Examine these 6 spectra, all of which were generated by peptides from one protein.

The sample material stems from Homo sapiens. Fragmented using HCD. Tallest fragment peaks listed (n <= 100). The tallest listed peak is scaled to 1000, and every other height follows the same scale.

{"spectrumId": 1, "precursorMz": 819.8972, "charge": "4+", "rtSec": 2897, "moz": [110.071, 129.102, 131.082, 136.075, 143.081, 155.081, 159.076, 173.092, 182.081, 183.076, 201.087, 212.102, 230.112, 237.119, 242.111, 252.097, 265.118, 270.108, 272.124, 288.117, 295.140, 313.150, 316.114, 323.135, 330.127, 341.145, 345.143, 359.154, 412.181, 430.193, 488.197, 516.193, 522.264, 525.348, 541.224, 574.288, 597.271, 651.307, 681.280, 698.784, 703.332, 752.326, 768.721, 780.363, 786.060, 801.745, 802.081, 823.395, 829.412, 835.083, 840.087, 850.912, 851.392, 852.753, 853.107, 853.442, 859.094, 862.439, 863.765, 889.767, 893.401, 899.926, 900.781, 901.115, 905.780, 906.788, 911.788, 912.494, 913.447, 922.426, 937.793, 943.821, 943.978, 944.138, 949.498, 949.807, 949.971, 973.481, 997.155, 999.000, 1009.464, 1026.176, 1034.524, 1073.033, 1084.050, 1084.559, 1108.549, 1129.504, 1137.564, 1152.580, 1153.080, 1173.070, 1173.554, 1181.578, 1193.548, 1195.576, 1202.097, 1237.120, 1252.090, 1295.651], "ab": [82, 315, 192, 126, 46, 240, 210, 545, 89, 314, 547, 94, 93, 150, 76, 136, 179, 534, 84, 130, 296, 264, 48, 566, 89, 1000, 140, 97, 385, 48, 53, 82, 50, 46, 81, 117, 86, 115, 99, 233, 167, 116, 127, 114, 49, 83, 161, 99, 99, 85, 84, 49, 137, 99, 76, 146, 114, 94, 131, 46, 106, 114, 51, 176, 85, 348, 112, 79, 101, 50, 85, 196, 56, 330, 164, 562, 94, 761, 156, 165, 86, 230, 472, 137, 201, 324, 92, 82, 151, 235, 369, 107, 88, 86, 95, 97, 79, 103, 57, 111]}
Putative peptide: EASAAEEADVHVAVVVRPGNAGLTDDEKTYY, probability 99%
Peak labels:
182.08,y1
345.14,y2
574.29,y4
703.33,y5
899.93,y16^2+
999.00,y18^2+
1034.52,y19^2+
1084.05,y20^2+
1152.58,y21^2+
768.72,y21^3+
1202.10,y22^2+
801.75,y22^3+
840.09,y23^3+
863.77,y24^3+
906.79,y25^3+
949.81,y26^3+
973.48,y27^3+
997.16,y28^3+
1026.18,y29^3+
201.09,b2
288.12,b3
359.15,b4
430.19,b5
1129.50,y9-H2O
183.08,b2-H2O
270.11,b3-H2O
341.15,b4-H2O
412.18,b5-H2O
541.22,b6-H2O
173.09,a2
131.08,internal-AS-CO
143.08,internal-AA
155.08,internal-PG
159.08,internal-AS
212.10,internal-ASA-H2O
230.11,internal-ASA
265.12,internal-TY
272.12,internal-AAE
316.11,internal-EAD
330.13,internal-AEE
488.20,internal-DDEK
110.07,imm. H
136.08,imm. Y
802.08,y22^3+ 13C
1084.56,y20^2+ 13C
1153.08,y21^2+ 13C

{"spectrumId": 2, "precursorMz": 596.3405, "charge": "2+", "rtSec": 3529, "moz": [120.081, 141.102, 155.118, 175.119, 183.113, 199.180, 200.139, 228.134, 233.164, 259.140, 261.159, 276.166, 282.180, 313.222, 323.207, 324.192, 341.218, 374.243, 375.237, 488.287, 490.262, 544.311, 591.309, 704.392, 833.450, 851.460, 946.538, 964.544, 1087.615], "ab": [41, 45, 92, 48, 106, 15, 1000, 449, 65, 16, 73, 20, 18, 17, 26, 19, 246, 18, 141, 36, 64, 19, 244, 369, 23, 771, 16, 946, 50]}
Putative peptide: NILFLTDVTR, probability 99%
Peak labels:
175.12,y1
276.17,y2
375.24,y3
490.26,y4
591.31,y5
704.39,y6
851.46,y7
964.54,y8
228.13,b2
341.22,b3
488.29,b4
259.14,y2-NH3
833.45,y7-H2O
946.54,y8-H2O
323.21,b3-H2O
324.19,b3-NH3
200.14,a2
313.22,a3
233.16,internal-LF-CO
261.16,internal-LF
374.24,internal-ILF
120.08,imm. F

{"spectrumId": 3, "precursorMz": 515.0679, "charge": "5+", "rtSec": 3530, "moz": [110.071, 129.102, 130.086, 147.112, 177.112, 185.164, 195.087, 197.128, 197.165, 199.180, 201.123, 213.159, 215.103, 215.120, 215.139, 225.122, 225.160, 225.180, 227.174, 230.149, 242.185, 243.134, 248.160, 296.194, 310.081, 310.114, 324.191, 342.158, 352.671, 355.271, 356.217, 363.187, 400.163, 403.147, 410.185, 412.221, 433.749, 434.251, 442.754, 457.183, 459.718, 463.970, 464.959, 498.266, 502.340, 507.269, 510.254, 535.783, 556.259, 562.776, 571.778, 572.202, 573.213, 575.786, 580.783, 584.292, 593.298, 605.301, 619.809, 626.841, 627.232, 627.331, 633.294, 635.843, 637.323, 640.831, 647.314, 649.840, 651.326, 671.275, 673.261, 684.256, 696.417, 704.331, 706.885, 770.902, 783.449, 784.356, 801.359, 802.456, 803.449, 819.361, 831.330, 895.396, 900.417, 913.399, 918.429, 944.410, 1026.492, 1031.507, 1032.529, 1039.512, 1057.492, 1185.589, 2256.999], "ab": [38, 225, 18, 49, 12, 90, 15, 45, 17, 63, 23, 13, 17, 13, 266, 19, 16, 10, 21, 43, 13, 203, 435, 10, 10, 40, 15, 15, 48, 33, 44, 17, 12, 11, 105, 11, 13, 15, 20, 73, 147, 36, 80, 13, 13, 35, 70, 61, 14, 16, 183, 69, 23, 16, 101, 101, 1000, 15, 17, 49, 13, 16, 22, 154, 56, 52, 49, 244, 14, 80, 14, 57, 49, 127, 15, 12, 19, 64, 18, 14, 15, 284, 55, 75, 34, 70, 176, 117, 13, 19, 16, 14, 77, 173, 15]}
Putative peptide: KLLFGHSTEGDILELVDGHFDTK, probability 99%
Peak labels:
147.11,y1
248.16,y2
363.19,y3
510.25,y4
647.31,y5
704.33,y6
352.67,y6^2+
819.36,y7
410.19,y7^2+
918.43,y8
459.72,y8^2+
1031.51,y9
580.78,y10^2+
637.32,y11^2+
242.19,b2
355.27,b3
502.34,b4
696.42,b6
783.45,b7
442.75,b8^2+
507.27,b9^2+
535.78,b10^2+
1185.59,b11
593.30,b11^2+
649.84,b12^2+
770.90,b14^2+
129.10,y1-H2O
130.09,y1-NH3
230.15,y2-H2O
900.42,y8-H2O
571.78,y10-H2O^2+
1026.49,y19-H2O^2+
225.16,b2-NH3
433.75,b8-H2O^2+
498.27,b9-H2O^2+
584.29,b11-H2O^2+
640.83,b12-H2O^2+
185.16,internal-LV-CO
195.09,internal-GH
199.18,internal-LL-CO
213.16,internal-LV
215.10,internal-VD
215.14,internal-LE-CO
225.12,internal-LE-H2O
227.17,internal-LL
243.13,internal-LE
310.11,internal-DGH
342.16,internal-FGH
356.22,internal-ILE
400.16,internal-HFD
403.15,internal-TEGD
457.18,internal-DGHF
110.07,imm. H

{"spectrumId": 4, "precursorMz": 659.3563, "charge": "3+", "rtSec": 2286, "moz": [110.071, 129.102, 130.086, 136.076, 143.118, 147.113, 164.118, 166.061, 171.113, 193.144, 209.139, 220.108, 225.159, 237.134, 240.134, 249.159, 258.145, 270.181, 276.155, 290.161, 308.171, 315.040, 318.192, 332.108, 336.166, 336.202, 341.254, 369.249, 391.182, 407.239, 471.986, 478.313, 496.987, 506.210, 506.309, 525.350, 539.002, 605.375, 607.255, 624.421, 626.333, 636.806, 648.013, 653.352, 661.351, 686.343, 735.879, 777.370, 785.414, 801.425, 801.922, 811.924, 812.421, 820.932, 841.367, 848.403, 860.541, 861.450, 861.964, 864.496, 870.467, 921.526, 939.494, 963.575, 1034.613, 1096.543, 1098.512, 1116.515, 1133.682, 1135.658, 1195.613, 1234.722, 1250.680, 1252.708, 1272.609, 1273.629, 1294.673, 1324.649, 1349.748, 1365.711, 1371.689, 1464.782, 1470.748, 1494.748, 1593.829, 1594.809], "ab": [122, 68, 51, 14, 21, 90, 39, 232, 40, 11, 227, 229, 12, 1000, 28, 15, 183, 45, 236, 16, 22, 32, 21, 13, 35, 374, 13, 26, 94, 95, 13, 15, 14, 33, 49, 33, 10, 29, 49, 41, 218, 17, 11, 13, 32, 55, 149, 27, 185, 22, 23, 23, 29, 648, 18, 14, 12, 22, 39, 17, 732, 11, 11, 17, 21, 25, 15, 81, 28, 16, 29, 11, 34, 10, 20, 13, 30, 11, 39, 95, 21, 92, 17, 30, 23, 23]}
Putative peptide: VHVAVVVRPGNAGLTDDEK, probability 99%
Peak labels:
147.11,y1
276.16,y2
391.18,y3
506.21,y4
607.26,y5
848.40,y8
1116.52,y11
1272.61,y12
636.81,y12^2+
1371.69,y13
686.34,y13^2+
1470.75,y14
735.88,y14^2+
785.41,y15^2+
820.93,y16^2+
870.47,y17^2+
626.33,y18^3+
237.13,b2
336.20,b3
407.24,b4
506.31,b5
605.38,b6
860.54,b8
129.10,y1-H2O
130.09,y1-NH3
258.15,y2-H2O
1098.51,y11-H2O
811.92,y16-H2O^2+
812.42,y16-NH3^2+
318.19,b3-H2O
209.14,a2
478.31,a5
653.35,p-H2O^3+
143.12,internal-VA-CO
171.11,internal-VA
270.18,internal-VAV
308.17,internal-HVA
332.11,internal-TDD
369.25,internal-VAVV
110.07,imm. H

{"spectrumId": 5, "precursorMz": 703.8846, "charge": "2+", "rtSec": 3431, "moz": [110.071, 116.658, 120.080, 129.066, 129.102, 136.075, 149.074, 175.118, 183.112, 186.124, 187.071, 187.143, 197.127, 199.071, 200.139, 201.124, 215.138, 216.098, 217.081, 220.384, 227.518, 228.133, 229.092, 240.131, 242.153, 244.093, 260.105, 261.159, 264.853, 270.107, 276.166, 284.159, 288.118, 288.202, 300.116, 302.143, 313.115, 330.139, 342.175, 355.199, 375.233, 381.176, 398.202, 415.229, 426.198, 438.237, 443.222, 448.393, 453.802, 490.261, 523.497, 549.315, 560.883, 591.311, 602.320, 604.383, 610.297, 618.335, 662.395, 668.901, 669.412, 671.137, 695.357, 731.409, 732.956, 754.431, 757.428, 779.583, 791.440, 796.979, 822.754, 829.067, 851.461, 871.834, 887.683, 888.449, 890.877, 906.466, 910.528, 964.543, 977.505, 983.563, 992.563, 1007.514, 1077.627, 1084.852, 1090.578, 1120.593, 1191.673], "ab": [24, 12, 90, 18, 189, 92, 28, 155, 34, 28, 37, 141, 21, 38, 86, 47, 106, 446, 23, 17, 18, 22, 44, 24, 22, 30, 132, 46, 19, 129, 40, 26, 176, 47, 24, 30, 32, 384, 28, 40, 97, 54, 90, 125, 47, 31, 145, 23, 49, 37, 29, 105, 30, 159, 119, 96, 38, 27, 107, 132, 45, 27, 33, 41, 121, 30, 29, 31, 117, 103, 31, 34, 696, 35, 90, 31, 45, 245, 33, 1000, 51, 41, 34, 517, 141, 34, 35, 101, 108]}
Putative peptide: TNNILFLTDVTR, probability 99%
Peak labels:
175.12,y1
276.17,y2
375.23,y3
490.26,y4
591.31,y5
851.46,y7
964.54,y8
1077.63,y9
1191.67,y10
216.10,b2
330.14,b3
443.22,b4
199.07,b2-NH3
313.12,b3-NH3
426.20,b4-NH3
302.14,a3
415.23,a4
183.11,internal-VT-H2O
187.14,internal-LT-CO
197.13,internal-LT-H2O
200.14,internal-NI-CO
201.12,internal-VT
215.14,internal-LT
217.08,internal-TD
228.13,internal-NI
229.09,internal-NN
261.16,internal-LF
342.18,internal-NNI
120.08,imm. F

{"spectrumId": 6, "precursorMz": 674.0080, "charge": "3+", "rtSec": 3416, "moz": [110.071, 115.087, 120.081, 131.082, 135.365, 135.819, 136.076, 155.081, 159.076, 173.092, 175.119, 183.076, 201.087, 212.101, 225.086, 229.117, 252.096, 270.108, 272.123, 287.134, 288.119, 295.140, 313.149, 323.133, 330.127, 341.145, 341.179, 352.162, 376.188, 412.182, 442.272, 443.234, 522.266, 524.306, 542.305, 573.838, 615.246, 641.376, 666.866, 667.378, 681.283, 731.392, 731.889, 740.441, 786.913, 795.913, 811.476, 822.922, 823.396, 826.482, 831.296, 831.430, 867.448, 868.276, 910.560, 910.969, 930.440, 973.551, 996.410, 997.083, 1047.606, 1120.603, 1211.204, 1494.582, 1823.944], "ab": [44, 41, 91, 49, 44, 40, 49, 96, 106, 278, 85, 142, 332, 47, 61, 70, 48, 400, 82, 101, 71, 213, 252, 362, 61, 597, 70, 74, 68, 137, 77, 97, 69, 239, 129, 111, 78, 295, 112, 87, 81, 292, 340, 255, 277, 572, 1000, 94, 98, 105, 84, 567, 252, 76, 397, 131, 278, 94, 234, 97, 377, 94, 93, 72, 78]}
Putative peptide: EASAAEEADVHVAVVVRPGN, probability 99%
Peak labels:
287.13,y3
443.23,y4
542.31,y5
641.38,y6
740.44,y7
811.48,y8
1047.61,y10
524.31,y10^2+
573.84,y11^2+
666.87,y13^2+
731.39,y14^2+
795.91,y15^2+
831.43,y16^2+
201.09,b2
288.12,b3
867.45,b17^2+
786.91,y15-H2O^2+
822.92,y16-NH3^2+
183.08,b2-H2O
270.11,b3-H2O
341.15,b4-H2O
412.18,b5-H2O
173.09,a2
131.08,internal-AS-CO
155.08,internal-PG
159.08,internal-AS
272.12,internal-AAE
330.13,internal-AEE
352.16,internal-DVH
110.07,imm. H
731.89,y14^2+ 13C

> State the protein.
Enolase-phosphatase E1 (ENOPH1, Q9UHY7).

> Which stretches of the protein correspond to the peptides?
KLLFGHSTEGDILELVDGHFDTK (161-183), TNNILFLTDVTR (204-215), NILFLTDVTR (206-215), EASAAEEADVHVAVVVRPGN (216-235), EASAAEEADVHVAVVVRPGNAGLTDDEKTYY (216-246), VHVAVVVRPGNAGLTDDEK (225-243).

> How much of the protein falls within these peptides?
They cover 25% of the protein, 66 of its 261 residues.